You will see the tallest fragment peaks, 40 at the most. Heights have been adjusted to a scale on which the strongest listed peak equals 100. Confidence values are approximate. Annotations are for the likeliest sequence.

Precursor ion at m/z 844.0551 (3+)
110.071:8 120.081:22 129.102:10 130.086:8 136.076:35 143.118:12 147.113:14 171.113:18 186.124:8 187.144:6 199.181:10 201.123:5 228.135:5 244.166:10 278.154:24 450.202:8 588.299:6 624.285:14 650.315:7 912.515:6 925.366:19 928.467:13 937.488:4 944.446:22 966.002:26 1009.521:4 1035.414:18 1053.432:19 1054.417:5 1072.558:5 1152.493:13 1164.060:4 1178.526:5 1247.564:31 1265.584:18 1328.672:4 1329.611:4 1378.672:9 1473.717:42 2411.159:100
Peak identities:
147.113 → y1
278.154 → y2
450.202 → y4
650.315 → y6
925.366 → y8
1053.432 → y9
1152.493 → y10
944.446 → b8
1178.526 → b10
1265.584 → b11
1378.672 → b12
129.102 → y1-H2O
130.086 → y1-NH3
1035.414 → y9-H2O
1247.564 → b11-H2O
624.285 → b11-H2O(2+)
143.118 → internal LG-CO
171.113 → internal LG
201.123 → internal SL
228.135 → internal VQ
120.081 → F immonium
136.076 → Y immonium
Best candidate: DGFLRPEEYASLVQC(cam)DSLGDMK
Certainty: very likely
Modified residues: carbamidomethylation on C15; Formula: C108H168N28O38S2; Precursor mass error: -3.2 ppm; Matched intensity: 56%; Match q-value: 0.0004; Protein: V-type proton ATPase subunit (Tb05.29K2.750, Q57VV8); Location: 24-45; Protein's organism: Trypanosoma brucei; Measured neutral mass: 2529.143 Da

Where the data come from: Species sampled: Trypanosoma brucei. Conditions of this sample: material: cells; time: bloodstream form. Proteins were proteolysed with trypsin. Mass spectrometer: Q Exactive. Fragments with a clear isotope pattern were recalculated as singly charged ions.